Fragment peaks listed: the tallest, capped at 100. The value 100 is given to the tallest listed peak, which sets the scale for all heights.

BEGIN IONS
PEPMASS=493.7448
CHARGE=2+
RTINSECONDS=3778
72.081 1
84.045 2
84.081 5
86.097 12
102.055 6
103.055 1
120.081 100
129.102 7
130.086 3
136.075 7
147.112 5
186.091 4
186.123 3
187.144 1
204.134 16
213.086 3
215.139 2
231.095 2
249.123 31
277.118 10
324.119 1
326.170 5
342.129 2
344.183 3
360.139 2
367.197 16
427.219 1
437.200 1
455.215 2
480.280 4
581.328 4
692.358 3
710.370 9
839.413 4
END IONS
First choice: FEETLYGK
P(correct): 99%
Modified residues: none | Calculated monoisotopic mass: 985.4757 Da | Error: -0.6 ppm | Explained intensity: 95% | Cleavages seen: 7 of 7
Interpreted peaks: 147.112 [y1], 204.134 [y2], 367.197 [y3], 480.280 [y4], 581.328 [y5], 710.370 [y6], 839.413 [y7], 277.118 [b2], 129.102 [y1-H2O], 130.086 [y1-NH3], 186.123 [y2-H2O], 692.358 [y6-H2O], 249.123 [a2], 187.144 [internal TL-CO], 213.086 [internal ET-H2O], 215.139 [internal TL], 231.095 [internal ET], 326.170 [internal ETL-H2O], 342.129 [internal EET-H2O], 344.183 [internal ETL], 360.139 [internal EET], 84.045 [E-H2O immonium], 84.081 [K-NH3 immonium], 86.097 [L/I immonium], 102.055 [E immonium], 120.081 [F immonium], 136.075 [Y immonium]

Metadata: The specimen is from Glycine max. For digestion, trypsin was used. Acquisition was done on Q Exactive HF.